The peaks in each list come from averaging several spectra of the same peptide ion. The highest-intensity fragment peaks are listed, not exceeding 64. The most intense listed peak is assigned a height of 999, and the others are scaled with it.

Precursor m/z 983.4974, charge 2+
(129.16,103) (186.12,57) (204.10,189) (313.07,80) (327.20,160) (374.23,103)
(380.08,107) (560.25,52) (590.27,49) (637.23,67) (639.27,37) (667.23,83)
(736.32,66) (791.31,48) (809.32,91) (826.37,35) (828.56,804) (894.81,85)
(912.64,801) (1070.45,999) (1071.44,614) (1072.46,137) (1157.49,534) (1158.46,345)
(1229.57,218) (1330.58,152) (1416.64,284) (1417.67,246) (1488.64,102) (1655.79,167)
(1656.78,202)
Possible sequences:
1. AAPAPAASTASPESPASGAVAGK | probable, 90%
Modified residues: none; Chemical formula: C83H136N24O31; Monoisotopic mass: 1964.9803 Da; Backbone bonds with an ion: 8 of 22
Fragment annotation:
mz,ion
204.10,y(2)
374.23,y(4)
1070.45,y(12)
1157.49,y(13)
1416.64,y(16)
1655.79,y(19)
828.56,y(19)++
912.64,y(21)++
637.23,b(8)
809.32,b(10)
186.12,y(2)-H2O
826.37,y(10)-H2O
791.31,b(10)-H2O
380.08,a(5)
129.16,y(1)-H2O or y(3)-H2O++
1071.44,y(12) isotope
1158.46,y(13) isotope
1417.67,y(16) isotope
1656.78,y(19) isotope

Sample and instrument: The sample was prepared from Zea mays. Note that fragmentation was by HCD. Fragment tolerance: 0.5 m/z.